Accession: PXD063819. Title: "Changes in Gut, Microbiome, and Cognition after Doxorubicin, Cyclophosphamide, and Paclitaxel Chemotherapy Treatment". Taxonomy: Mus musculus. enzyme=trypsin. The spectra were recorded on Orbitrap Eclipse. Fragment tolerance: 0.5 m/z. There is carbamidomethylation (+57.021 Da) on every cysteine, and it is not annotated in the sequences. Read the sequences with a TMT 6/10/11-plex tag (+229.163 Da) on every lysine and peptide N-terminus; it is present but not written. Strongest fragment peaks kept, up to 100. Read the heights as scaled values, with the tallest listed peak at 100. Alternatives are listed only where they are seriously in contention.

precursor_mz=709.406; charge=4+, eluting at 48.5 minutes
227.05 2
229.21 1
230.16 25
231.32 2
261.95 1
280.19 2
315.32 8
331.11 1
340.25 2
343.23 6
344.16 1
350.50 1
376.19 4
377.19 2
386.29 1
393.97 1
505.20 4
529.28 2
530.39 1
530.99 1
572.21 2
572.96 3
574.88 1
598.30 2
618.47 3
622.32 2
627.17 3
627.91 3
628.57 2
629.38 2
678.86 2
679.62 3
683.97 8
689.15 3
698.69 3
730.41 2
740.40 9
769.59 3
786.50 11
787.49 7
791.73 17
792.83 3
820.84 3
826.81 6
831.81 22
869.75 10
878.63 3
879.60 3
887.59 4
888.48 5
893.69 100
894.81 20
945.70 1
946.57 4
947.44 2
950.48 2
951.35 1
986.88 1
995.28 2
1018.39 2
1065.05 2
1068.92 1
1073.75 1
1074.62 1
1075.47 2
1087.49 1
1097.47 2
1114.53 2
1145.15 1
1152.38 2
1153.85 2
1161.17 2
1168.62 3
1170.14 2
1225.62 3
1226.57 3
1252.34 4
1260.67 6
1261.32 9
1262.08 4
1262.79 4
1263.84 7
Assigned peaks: y16^3 831.81, y10^2 791.73, y5 786.50, y11^2 869.75, b9^2 740.40, a1 315.32, y5 13C 787.49, b1 343.23, y1 376.19, y2 505.20, y3 618.47, y15^2 1153.85, b5 950.48, b2 529.28, b5 13C 951.35
Possible peptides:
1. LWCTCFRPELVKPALEK - 99%
Molecular formula: C122[13C]12H215N28[15N]3O31S2
Monoisotopic mass: 2833.5955 Da
Intensity explained: 26%
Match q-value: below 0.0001
Protein: Aldo-keto reductase family 1 member C13 (Akr1c13, Q8VC28)
Protein positions: 85-101